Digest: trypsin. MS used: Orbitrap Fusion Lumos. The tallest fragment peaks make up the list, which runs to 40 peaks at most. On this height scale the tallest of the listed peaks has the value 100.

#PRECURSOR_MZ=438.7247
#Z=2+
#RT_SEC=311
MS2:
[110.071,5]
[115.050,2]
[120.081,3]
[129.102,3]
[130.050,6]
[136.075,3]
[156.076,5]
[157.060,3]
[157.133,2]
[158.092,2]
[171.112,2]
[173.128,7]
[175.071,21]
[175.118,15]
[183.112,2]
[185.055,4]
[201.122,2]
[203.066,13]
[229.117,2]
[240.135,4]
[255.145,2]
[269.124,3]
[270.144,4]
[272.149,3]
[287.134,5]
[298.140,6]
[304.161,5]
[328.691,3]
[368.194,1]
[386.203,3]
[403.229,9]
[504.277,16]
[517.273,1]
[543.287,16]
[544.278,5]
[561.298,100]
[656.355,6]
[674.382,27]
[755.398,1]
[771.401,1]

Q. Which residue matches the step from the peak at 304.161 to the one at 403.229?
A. The peaks are 99.068 apart, matching valine (V) with residue mass 99.068.

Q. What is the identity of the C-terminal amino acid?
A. R (arginine).

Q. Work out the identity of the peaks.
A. y_1-NH3 = 158.092, int. LG = 171.112, int. SL-CO = 173.128, a_2 = 175.071, y_1 = 175.118, int. SL-H2O = 183.112, b_2-H2O = 185.055, int. SL = 201.122, b_2 = 203.066, int. VE = 229.117, y_5-H2O++ = 272.149, y_2-NH3 = 287.134, b_3-H2O = 298.140, y_2 = 304.161, y_6-H2O++ = 328.691, y_3-NH3 = 386.203, y_3 = 403.229, y_4 = 504.277, y_5-H2O = 543.287, y_5 = 561.298, y_6 = 674.382

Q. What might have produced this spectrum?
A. {"DSLGTVER": "99%"}

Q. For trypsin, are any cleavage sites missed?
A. None were missed.